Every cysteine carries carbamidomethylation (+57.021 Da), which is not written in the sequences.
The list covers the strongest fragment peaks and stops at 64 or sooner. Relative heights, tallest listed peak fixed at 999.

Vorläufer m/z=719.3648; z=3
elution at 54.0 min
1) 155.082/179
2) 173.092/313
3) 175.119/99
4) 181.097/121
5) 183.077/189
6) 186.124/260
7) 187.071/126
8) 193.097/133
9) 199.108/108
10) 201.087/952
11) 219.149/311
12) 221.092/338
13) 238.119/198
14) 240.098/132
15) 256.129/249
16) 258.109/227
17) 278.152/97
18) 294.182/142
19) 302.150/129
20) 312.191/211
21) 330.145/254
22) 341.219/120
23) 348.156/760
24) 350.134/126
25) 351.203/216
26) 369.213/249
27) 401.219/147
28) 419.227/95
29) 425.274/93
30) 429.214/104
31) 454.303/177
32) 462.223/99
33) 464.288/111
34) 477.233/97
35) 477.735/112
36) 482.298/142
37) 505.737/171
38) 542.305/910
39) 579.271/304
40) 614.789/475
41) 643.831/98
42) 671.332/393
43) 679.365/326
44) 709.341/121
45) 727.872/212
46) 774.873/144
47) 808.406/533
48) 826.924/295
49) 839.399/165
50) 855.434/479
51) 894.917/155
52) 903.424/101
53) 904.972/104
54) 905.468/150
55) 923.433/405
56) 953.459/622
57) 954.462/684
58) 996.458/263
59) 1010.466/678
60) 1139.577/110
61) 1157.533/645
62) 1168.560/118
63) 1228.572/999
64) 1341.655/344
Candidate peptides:
#1 EAFVGPTLIAFSN(deam)EHPGAAAR | 90%
Modifications: deamidation on N13; Chemical formula: C97H146N26O30; Calculated monoisotopic mass: 2155.0698 Da; Precursor mass error: +1.3 ppm; Explained intensity: 70%; Cleavages seen: 14 of 20; From protein: Large ribosomal subunit protein uL10 (rplJ, Q7N9A6); Residues: 74-94; Measured neutral mass: 2155.073 Da; Residues the ladder does not order: E1-A2, P6-T7, P16-A20
Peak labels:
1) 155.082/179 <GP internal>
2) 173.092/313 <a2>
3) 175.119/99 <y1>
4) 181.097/121 <PT-H2O internal>
5) 183.077/189 <b2-H2O>
6) 186.124/260 <?>
7) 187.071/126 <?>
8) 193.097/133 <?>
9) 199.108/108 <PT internal>
10) 201.087/952 <b2>
11) 219.149/311 <?>
12) 221.092/338 <?>
13) 238.119/198 <GPT-H2O internal>
14) 240.098/132 <?>
15) 256.129/249 <GPT internal>
16) 258.109/227 <?>
17) 278.152/97 <?>
18) 294.182/142 <PTL-H2O internal>
19) 302.150/129 <?>
20) 312.191/211 <PTL internal>
21) 330.145/254 <b3-H2O>
22) 341.219/120 <?>
23) 348.156/760 <b3>
24) 350.134/126 <FSN(deam) internal>
25) 351.203/216 <?>
26) 369.213/249 <GPTL internal>
27) 401.219/147 <FVGP internal>
28) 419.227/95 <IAFS internal>
29) 425.274/93 <PTLI internal>
30) 429.214/104 <b4-H2O>
31) 454.303/177 <?>
32) 462.223/99 <y9++>
33) 464.288/111 <?>
34) 477.233/97 <?>
35) 477.735/112 <?>
36) 482.298/142 <?>
37) 505.737/171 <y10++>
38) 542.305/910 <y6>
39) 579.271/304 <y11++>
40) 614.789/475 <y12++>
41) 643.831/98 <?>
42) 671.332/393 <y13++>
43) 679.365/326 <y7>
44) 709.341/121 <?>
45) 727.872/212 <y14++>
46) 774.873/144 <?>
47) 808.406/533 <y8>
48) 826.924/295 <y16++>
49) 839.399/165 <?>
50) 855.434/479 <y17++>
51) 894.917/155 <?>
52) 903.424/101 <?>
53) 904.972/104 <y18++>
54) 905.468/150 <y18++ iso1>
55) 923.433/405 <y9>
56) 953.459/622 <?>
57) 954.462/684 <?>
58) 996.458/263 <?>
59) 1010.466/678 <y10>
60) 1139.577/110 <?>
61) 1157.533/645 <y11>
62) 1168.560/118 <?>
63) 1228.572/999 <y12>
64) 1341.655/344 <y13>

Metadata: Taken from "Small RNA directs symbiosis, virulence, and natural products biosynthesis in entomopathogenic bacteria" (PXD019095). The sample was prepared from Photorhabdus laumondii. Proteolysis: trypsin. Instrument of acquisition: Q Exactive.